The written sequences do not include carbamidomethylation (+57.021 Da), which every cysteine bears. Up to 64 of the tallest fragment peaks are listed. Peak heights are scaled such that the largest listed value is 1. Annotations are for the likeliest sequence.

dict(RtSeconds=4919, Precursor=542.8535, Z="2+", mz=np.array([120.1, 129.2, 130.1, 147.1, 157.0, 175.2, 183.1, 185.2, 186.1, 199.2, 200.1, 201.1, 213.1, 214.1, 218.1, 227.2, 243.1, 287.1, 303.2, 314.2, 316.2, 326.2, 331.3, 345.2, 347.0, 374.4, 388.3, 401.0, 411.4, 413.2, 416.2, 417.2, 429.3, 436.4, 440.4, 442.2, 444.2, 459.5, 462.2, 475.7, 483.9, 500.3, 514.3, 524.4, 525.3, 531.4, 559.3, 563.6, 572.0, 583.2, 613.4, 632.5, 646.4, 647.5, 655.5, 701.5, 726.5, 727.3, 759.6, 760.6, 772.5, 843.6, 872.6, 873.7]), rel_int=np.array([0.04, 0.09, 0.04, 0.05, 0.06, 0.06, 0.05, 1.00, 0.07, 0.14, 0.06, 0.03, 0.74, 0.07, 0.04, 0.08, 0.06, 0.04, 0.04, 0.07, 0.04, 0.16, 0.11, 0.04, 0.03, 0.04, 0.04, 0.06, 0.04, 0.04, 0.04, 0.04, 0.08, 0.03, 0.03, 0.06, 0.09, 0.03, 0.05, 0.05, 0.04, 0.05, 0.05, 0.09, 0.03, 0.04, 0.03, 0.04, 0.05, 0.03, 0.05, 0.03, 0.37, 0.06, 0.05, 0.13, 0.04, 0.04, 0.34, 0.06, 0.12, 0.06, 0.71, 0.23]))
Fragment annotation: {"147.1": "y1", "218.1": "y2", "331.3": "y3", "444.2": "y4", "559.3": "y5", "646.4": "y6", "759.6": "y7", "872.6": "y8", "213.1": "b2", "326.2": "b3", "129.2": "y1-H2O", "314.2": "y3-NH3", "185.2": "a2", "411.4": "a4", "613.4": "a6", "726.5": "a7", "647.5": "y6 isotope", "760.6": "y7 isotope", "873.7": "y8 isotope"}
Plausible peptides: {"VILLSDILAK": "high"}
Mods: none; Error: +1.9 ppm; Matched intensity: 64%; Bond coverage: 8 of 9; Measured neutral mass: 1083.692 Da; Order not fixed by the main ion series: V1-I2

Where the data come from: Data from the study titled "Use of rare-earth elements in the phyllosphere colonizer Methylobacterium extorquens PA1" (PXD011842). Species: Methylorubrum extorquens PA1. Recorded for this sample: strain: PA1; material: bacterial cells. Protease used: trypsin. Acquisition details: instrument Orbitrap Fusion, fragmentation HCD. Low-resolution MS/MS; allow 0.5 m/z on fragment masses.